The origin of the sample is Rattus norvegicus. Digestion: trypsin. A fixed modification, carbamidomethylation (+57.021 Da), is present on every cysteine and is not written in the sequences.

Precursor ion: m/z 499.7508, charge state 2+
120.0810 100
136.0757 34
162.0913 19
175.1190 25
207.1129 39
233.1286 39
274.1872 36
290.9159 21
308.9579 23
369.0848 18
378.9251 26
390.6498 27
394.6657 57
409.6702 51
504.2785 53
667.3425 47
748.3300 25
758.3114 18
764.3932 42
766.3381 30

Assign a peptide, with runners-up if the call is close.
FSPYTEVR
Probability correct: 99%

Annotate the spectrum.
mz,ion
120.0810,imm F
136.0757,imm Y
175.1190,y1
207.1129,a2
274.1872,y2
504.2785,y4
667.3425,y5
764.3932,y6

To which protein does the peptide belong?
Deoxyribonuclease-1 (Dnase1, P21704), residues 141 to 148.